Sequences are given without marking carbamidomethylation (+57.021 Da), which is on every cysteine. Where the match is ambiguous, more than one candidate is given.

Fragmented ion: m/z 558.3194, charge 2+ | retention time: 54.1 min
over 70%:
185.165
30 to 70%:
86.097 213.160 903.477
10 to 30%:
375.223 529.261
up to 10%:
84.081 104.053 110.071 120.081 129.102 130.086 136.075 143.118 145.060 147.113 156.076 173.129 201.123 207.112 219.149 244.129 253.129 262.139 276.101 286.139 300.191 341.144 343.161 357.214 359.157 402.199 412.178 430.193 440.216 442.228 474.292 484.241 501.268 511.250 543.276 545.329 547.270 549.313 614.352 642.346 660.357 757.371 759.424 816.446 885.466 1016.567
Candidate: VISGVDAVIDK [high]
Monoisotopic mass: 1114.6234 Da | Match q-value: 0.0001 | Observed mass: 1114.624 Da
Identified fragments: 84.081 (K-NH3 immonium); 86.097 (L/I immonium); 129.102 (y1-H2O); 130.086 (y1-NH3); 145.060 (internal-SG); 147.113 (y1); 173.129 (internal-IS-CO); 185.165 (a2); 201.123 (internal-IS); 213.160 (b2); 244.129 (y2-H2O); 262.139 (y2); 286.139 (internal-VDA); 300.191 (b3); 343.161 (internal-GVDA); 357.214 (b4); 359.157 (internal-SGVD); 375.223 (y3); 474.292 (y4); 545.329 (y5); 549.313 (precursor-H2O^2); 614.352 (a7); 642.346 (b7); 660.357 (y6); 759.424 (y7); 816.446 (y8); 885.466 (y9-H2O); 903.477 (y9); 1016.567 (y10)

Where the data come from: The sample under study is from Giardia lamblia ATCC 50803. Sample details: material: trophozoite cells; medium: TYI-S-33; strain: WB-C6; genotype: parental, metronidazole sensitive. Enzymatic digestion was performed using trypsin. Instrument: Q Exactive Plus (fragmentation by HCD).